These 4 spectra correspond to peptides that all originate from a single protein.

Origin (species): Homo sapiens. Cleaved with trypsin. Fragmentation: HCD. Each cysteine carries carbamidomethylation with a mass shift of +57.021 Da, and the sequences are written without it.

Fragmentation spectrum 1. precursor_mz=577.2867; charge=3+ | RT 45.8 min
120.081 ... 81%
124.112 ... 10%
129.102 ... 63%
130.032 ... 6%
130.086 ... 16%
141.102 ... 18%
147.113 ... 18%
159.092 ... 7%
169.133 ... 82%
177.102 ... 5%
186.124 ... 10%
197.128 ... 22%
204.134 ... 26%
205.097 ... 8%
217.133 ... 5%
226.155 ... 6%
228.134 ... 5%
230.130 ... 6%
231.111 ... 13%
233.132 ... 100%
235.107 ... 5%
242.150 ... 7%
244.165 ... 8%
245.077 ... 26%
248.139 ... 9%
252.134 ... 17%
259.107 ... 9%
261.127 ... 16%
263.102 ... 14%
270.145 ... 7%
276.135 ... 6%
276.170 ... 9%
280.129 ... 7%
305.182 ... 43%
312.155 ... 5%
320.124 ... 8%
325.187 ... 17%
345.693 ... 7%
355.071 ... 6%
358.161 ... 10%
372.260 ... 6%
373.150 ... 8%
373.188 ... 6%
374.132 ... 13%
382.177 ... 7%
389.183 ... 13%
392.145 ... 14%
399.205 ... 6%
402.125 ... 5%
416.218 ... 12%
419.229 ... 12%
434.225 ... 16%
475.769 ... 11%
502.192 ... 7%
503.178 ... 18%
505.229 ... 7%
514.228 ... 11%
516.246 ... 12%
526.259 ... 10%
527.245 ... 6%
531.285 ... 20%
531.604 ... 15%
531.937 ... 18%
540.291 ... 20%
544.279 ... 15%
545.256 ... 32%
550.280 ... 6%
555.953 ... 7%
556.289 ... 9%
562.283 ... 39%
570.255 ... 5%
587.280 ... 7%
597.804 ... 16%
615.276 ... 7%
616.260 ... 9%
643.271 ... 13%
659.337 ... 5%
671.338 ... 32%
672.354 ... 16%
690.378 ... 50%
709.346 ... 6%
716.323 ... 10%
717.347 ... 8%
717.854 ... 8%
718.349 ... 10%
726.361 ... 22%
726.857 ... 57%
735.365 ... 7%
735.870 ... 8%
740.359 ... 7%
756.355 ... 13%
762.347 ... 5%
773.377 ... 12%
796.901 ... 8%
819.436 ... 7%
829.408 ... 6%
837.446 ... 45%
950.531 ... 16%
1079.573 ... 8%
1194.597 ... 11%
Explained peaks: 147.113 = y1 +K | 204.134 = y2 +G | 305.182 = y3 +T | 434.225 = y4 +E | 562.283 = y5 +Q | 690.378 = y6 +K | 345.693 = y6^2 | 837.446 = y7 +F | 419.229 = y7^2 | 950.531 = y8 +L | 475.769 = y8^2 | 1079.573 = y9 +E | 540.291 = y9^2 | 1194.597 = y10 +D | 597.804 = y10^2 | 671.338 = y11^2 +F | 735.365 = y12^2 +Q | 261.127 = b2 +M[+15.9949]L | 389.183 = b3 +Q | 129.102 = y1-18 | 130.086 = y1-17 | 186.124 = y2-18 | 416.218 = y4-18 | 545.256 = y5-17 | 819.436 = y7-18 | 531.285 = y9-18^2 | 726.361 = y12-18^2 | 726.857 = y12-17^2 | 197.128 = b2-64 | 325.187 = b3-64 | 587.280 = b5-64 | 716.323 = b6-64 | 829.408 = b7-64 | 233.132 = a2 | 555.953 = precursor-64^3 | 235.107 = internal FD-28 | 242.150 = internal LQ | 245.077 = internal DE | 248.139 = internal QF-28 | 263.102 = internal FD | 276.135 = internal QF | 276.170 = internal FK | 358.161 = internal DEL | 374.132 = internal FDE-18 | 392.145 = internal FDE | 505.229 = internal FDEL | 120.081 = immonium F | 556.289 = precursor-64^3 M+1 | 735.870 = y12^2 M+1
Candidates, best first:
* M[+15.9949]LQFDELFKQETGK: confident

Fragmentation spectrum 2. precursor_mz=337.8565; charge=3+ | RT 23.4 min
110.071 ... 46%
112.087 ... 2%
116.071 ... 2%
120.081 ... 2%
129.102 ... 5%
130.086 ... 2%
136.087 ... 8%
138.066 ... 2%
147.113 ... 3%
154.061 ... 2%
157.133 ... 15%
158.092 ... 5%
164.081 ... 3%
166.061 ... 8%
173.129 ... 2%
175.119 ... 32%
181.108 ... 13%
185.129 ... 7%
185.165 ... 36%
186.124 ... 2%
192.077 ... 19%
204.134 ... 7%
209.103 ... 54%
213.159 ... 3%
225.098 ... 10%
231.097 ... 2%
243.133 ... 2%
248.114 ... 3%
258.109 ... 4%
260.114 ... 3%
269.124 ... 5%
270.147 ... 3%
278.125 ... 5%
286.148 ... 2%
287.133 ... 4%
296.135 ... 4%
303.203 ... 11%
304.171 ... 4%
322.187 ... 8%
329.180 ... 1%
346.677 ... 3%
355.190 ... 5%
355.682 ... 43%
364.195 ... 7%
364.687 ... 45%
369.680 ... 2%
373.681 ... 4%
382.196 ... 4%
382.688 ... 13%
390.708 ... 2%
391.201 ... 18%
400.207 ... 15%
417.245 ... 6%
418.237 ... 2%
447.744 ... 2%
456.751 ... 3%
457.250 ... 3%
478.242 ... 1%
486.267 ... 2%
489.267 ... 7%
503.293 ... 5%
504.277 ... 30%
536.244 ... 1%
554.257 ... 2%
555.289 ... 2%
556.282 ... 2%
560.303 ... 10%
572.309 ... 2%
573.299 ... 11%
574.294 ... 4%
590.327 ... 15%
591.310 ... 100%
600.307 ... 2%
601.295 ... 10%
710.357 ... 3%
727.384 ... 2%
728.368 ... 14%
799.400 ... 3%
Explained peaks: 175.119 = y1 +R | 417.245 = y3 +IQ[+0.9840] | 504.277 = y4 +S | 591.310 = y5 +S | 728.368 = y6 +H | 364.687 = y6^2 | 799.400 = y7 +A | 400.207 = y7^2 | 456.751 = y8^2 +I | 213.159 = b2 +VI | 158.092 = y1-17 | 286.148 = y2-18 | 287.133 = y2-17 | 486.267 = y4-18 | 573.299 = y5-18 | 710.357 = y6-18 | 355.682 = y6-18^2 | 391.201 = y7-18^2 | 447.744 = y8-18^2 | 185.165 = a2 | 157.133 = internal IA-28 | 181.108 = internal AH-28 | 185.129 = internal IA | 209.103 = internal AH | 225.098 = internal HS | 243.133 = internal IQ[+0.9840] | 278.125 = internal AHS-18 | 296.135 = internal AHS | 322.187 = internal IAH | 110.071 = immonium H | 112.087 = immonium R-17 | 457.250 = y8^2 M+1
Candidates, best first:
* VIAHSSIQ[+0.9840]R: confident

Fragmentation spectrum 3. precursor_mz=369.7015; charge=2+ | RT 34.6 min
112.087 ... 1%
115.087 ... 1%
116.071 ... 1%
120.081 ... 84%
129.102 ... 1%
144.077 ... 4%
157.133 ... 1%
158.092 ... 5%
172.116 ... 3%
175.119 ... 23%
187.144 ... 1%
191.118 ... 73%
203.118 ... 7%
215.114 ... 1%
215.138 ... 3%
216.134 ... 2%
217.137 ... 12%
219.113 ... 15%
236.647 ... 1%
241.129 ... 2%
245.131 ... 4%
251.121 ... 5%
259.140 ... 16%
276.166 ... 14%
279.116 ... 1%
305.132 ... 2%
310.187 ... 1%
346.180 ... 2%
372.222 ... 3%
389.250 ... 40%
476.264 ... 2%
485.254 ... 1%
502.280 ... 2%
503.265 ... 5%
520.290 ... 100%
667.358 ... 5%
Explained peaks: 175.119 = y1 +R | 276.166 = y2 +T | 389.250 = y3 +I | 520.290 = y4 +M | 667.358 = y5 +F | 219.113 = b2 +AF | 158.092 = y1-17 | 259.140 = y2-17 | 372.222 = y3-17 | 502.280 = y4-18 | 503.265 = y4-17 | 191.118 = a2 | 187.144 = internal IT-28 | 215.138 = internal IT | 217.137 = internal MI-28 | 245.131 = internal MI | 251.121 = internal FM-28 | 279.116 = internal FM | 346.180 = internal MIT | 112.087 = immonium R-17 | 120.081 = immonium F
Candidates, best first:
* AFMITR: confident

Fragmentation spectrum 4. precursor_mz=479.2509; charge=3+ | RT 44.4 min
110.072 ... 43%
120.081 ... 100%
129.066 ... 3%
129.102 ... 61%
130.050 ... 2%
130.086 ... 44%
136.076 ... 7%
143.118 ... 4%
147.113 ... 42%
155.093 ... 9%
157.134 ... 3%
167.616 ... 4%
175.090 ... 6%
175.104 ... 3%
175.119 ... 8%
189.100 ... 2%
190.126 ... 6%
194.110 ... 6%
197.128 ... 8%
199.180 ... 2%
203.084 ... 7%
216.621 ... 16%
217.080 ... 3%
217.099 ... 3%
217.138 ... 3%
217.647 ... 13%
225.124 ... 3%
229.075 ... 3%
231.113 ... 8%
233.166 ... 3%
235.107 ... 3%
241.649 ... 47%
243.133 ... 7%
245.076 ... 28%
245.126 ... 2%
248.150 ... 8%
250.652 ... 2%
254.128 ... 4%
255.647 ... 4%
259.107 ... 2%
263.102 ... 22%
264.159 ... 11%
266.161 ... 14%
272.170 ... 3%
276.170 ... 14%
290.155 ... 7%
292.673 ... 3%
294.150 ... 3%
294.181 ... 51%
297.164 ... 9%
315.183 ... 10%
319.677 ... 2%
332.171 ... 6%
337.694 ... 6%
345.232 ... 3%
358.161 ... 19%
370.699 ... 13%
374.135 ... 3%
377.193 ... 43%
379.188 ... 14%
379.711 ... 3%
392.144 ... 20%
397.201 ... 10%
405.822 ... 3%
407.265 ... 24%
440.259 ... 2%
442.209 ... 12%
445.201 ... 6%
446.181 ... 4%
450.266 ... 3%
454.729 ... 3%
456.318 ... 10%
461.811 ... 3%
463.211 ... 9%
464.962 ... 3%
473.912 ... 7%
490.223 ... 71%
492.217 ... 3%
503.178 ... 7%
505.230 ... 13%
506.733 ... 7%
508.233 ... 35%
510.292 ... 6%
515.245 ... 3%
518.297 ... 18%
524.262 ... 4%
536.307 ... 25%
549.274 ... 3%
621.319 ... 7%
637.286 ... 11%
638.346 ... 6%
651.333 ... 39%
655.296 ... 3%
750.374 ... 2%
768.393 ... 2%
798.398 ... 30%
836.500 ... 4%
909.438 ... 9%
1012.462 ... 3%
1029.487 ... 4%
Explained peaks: 147.113 = y1 +K | 294.181 = y2 +F | 407.265 = y3 +L | 536.307 = y4 +E | 651.333 = y5 +D | 798.398 = y6 +F | 266.161 = b2 +HK | 397.201 = b3 +M | 255.647 = b4^2 +L | 638.346 = b5 +Q | 319.677 = b5^2 | 1029.487 = b8 +FDE | 515.245 = b8^2 | 129.102 = y1-18 | 130.086 = y1-17 | 276.170 = y2-18 | 518.297 = y4-18 | 909.438 = y7-17 | 454.729 = y7-18^2 | 248.150 = b2-18 | 379.188 = b3-18 | 621.319 = b5-17 | 768.393 = b6-17 | 442.209 = b7-17^2 | 1012.462 = b8-17 | 506.733 = b8-17^2 | 217.080 = internal DE-28 | 225.124 = internal EL-18 | 235.107 = internal FD-28 | 243.133 = internal EL | 245.076 = internal DE | 263.102 = internal FD | 358.161 = internal DEL | 374.135 = internal FDE-18 | 392.144 = internal FDE | 505.230 = internal FDEL | 110.072 = immonium H | 120.081 = immonium F
Candidates, best first:
* HKMLQFDELFK: confident

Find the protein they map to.
Alpha-N-acetylgalactosaminide alpha-2,6-sialyltransferase 5 (ST6GALNAC5, Q9BVH7).

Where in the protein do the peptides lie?
VIAHSSIQR (143-151), AFMITR (201-206), HKMLQFDELFK (207-217), MLQFDELFKQETGK (209-222).

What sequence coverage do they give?
31 of 336 residues (9%).